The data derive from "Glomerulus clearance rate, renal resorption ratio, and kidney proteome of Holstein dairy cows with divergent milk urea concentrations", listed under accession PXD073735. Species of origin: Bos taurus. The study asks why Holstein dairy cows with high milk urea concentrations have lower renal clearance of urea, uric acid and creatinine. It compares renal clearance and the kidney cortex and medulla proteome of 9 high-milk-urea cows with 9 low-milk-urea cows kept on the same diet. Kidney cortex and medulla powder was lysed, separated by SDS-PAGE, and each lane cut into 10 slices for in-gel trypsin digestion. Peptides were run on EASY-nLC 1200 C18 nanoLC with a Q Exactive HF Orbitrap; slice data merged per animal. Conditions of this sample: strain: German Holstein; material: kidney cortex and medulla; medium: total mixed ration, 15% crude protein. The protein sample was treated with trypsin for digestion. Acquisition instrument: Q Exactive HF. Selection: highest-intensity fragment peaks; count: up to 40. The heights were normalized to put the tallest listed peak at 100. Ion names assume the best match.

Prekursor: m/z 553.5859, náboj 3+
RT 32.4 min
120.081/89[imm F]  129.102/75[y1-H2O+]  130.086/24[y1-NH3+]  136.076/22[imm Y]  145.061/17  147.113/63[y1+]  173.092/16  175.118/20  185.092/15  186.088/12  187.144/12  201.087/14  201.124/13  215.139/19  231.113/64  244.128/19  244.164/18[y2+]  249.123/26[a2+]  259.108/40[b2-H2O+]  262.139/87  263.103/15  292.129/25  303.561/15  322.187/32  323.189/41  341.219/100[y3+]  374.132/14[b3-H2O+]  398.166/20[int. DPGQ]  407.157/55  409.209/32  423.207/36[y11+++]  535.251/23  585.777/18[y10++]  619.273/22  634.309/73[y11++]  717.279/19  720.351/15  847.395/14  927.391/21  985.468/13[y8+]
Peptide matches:
1. EFDPGQDTYQHPPK | very likely, 90%
Chemical formula: C74H103N19O25; Theoretical neutral mass: 1657.7372 Da; Mass error: -0.8 ppm; Bond coverage: 6 of 13; From protein: Aconitate hydratase, mitochondrial (ACO2, P20004); Taxon: Bos taurus; Stretches of unproven order: E1-D3, G5-Q6, D7-H11